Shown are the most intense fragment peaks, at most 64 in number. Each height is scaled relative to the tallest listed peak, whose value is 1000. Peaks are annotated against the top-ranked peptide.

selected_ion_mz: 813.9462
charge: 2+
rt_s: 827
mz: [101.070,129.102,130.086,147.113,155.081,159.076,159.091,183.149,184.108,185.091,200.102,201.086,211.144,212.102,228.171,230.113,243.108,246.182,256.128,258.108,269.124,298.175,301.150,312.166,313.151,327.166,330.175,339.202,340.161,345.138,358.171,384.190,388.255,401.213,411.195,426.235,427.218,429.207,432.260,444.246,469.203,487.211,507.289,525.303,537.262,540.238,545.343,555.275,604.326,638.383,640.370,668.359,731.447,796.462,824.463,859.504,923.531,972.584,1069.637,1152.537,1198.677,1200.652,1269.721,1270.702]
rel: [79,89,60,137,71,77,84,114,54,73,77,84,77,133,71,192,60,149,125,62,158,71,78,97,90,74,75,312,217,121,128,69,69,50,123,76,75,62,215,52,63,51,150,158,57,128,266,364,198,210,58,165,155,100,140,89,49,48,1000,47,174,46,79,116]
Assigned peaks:
147.11: y1
246.18: y2
432.26: y3
545.34: y4
731.45: y6
859.50: y7
972.58: y8
1069.64: y9
1198.68: y10
1269.72: y11
230.11: b3
358.17: b5
429.21: b6
129.10: y1-H2O
130.09: y1-NH3
228.17: y2-H2O
212.10: b3-H2O
269.12: b4-H2O
340.16: b5-H2O
411.20: b6-H2O
540.24: b7-H2O
101.07: a2
330.18: a5
401.21: a6
159.08: internal TG
183.15: internal PL-CO
200.10: internal GAA
201.09: internal AE
211.14: internal PL
301.15: internal ATGA
339.20: internal PLQ
426.24: internal PLQS
525.30: internal PLQSV
638.38: internal PLQSVL
159.09: Imm-W
Match: GATGAAEPLQSVLWVK, 0.99
Modifications: none; Mass error: +0.1 ppm; Matched intensity: 65%; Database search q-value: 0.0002; Residues whose order the peaks leave open: G1-T3, G4-A5, S11-V12

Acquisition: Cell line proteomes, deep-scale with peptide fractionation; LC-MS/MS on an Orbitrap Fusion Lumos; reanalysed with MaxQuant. The protease used was trypsin. Source instrument: Orbitrap Fusion Lumos.